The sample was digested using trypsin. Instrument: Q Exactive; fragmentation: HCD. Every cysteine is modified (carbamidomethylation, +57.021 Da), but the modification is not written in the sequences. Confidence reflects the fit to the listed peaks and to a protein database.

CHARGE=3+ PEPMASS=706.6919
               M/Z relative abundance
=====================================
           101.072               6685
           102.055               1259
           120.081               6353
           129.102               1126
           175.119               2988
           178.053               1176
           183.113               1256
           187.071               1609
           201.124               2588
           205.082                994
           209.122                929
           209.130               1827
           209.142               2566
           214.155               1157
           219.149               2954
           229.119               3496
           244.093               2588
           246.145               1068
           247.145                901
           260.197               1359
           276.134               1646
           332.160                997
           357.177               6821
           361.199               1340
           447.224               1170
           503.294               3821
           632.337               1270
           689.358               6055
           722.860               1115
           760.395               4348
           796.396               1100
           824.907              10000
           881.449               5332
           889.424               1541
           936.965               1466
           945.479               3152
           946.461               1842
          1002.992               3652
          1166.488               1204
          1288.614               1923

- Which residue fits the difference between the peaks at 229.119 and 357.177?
  Gap 128.058: glutamine (Q), residue mass 128.059.

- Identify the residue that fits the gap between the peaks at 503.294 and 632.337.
  The spacing comes out at 129.043. That corresponds to glutamate (E), residue mass 129.043.

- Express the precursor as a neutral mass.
  First m/z − 1.00728, then × 3: 2117.054 Da.

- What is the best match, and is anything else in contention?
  {"IDQLGFRPSSAGEAGESQLR": "very high"}

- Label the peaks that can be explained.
  101.07: imm. Q, 102.06: imm. E, 120.08: imm. F, 175.12: y1, 187.07: int(GE), 201.12: a2, 229.12: b2, 244.09: int(DQ), 357.18: b3, 361.20: int(GFR), 503.29: y4, 632.34: y5, 689.36: y6, 722.86: y14 2+, 760.40: y7, 796.40: y15 2+, 824.91: y16 2+, 881.45: y17 2+, 936.97: y18-NH3 2+, 945.48: y18 2+, 946.46: y9, 1002.99: y19 2+, 1288.61: y13